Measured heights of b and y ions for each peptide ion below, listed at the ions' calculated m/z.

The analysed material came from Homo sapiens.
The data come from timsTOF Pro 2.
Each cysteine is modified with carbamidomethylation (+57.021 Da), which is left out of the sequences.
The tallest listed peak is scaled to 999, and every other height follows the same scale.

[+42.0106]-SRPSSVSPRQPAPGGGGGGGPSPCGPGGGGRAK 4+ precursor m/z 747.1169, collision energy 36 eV
1013.495 | 238 y11
986.983 | 323 b22^2
916.442 | 542 y10
894.940 | 957 b20^2
756.411 | 390 y9
741.847 | 390 y18^2
646.839 | 658 b12^2
602.337 | 268 y7
545.315 | 79 y6
507.251 | 853 y11^2
378.709 | 828 y9^2
350.198 | 999 y8^2

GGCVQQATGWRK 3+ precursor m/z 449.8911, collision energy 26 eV
974.517 | 390 y8
846.458 | 355 y7
718.399 | 315 y6
647.362 | 345 y5
630.266 | 320 b6
617.311 | 425 y10^2
546.315 | 544 y4
537.296 | 290 y9^2
502.208 | 589 b5
489.293 | 535 y3
487.762 | 639 y8^2
359.703 | 999 y6^2
324.185 | 919 y5^2
303.214 | 549 y2
275.081 | 519 b3

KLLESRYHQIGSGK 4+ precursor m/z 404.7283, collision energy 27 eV
1027.568 | 557 b8
889.453 | 404 y8
727.446 | 284 b6
726.389 | 551 y7
687.860 | 999 y12^2
663.370 | 344 b11^2
631.318 | 442 y11^2
589.330 | 169 y6
566.797 | 344 y10^2
514.288 | 459 b8^2
461.272 | 268 y5
445.230 | 890 y8^2
348.188 | 486 y4
291.166 | 682 y3
204.134 | 874 y2

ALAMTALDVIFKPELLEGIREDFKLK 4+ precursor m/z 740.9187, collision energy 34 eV
1686.943 | 177 y14
1234.679 | 349 y10
1145.146 | 378 y19^2
1087.633 | 479 y18^2
1038.099 | 556 y17^2
981.557 | 615 y16^2
935.531 | 520 y7
908.022 | 821 y15^2
843.975 | 834 y14^2
807.452 | 307 b15^2
686.389 | 999 b13^2
553.322 | 573 y9^2
535.360 | 656 y4
488.254 | 585 b5
256.166 | 751 b3

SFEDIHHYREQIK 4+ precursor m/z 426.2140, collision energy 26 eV
1110.580 | 251 y8
973.521 | 263 y7
836.462 | 239 y6
669.849 | 372 y10^2
612.336 | 595 y9^2
592.261 | 376 b5
555.794 | 999 y8^2
388.255 | 417 y3
260.197 | 728 y2

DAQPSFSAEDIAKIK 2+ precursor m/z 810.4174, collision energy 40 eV
1473.722 | 158 b14
1305.705 | 835 y12
1208.652 | 999 y11
1121.620 | 309 y10
974.552 | 329 y9
933.395 | 388 b9
887.520 | 361 y8
816.483 | 841 y7
733.315 | 565 b7
646.283 | 342 b6
572.413 | 545 y5
459.329 | 579 y4
388.292 | 697 y3
315.130 | 657 b3
260.197 | 467 y2